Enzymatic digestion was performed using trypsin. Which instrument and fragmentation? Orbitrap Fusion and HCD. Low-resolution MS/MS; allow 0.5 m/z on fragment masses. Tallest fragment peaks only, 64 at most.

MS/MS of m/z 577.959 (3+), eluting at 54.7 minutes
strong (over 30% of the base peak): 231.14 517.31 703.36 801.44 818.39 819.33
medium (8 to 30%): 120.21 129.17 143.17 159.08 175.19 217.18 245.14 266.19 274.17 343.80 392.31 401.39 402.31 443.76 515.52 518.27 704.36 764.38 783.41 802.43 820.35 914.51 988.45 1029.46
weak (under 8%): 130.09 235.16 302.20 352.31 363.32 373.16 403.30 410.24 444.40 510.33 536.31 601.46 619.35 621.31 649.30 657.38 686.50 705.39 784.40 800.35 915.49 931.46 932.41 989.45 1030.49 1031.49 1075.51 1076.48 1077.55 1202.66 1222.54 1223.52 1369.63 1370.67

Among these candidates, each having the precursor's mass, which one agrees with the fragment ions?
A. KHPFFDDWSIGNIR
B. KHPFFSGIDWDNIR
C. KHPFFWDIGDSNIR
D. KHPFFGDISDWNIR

B
Matching the b and y ions to the spectrum gives 11 for A, 21 for B, 13 for C and 14 for D.

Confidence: near certain
Ion assignments: imm(F) (120.21), imm(W) (159.08), y1 (175.19), b2 (266.19), y5++ (352.31), b3 (363.32), b7-H2O++ (392.31), b7++ (401.39), y3 (402.31), y3 isotope (403.30), b4 (510.33), b9++ (515.52), y4 (517.31), y4 isotope (518.27), b5 (657.38), y5 (703.36), y5 isotope (704.36), b7-H2O (783.41), y6-H2O (800.35), b7 (801.44), y6 (818.39), y6 isotope (819.33), b8 (914.51), b8 isotope (915.49), y7 (931.46), y7 isotope (932.41), y8 (988.45), y8 isotope (989.45), b9 (1029.46), b9 isotope (1030.49), y9 (1075.51), y9 isotope (1076.48), y10 (1222.54), y10 isotope (1223.52), y11 (1369.63), y11 isotope (1370.67)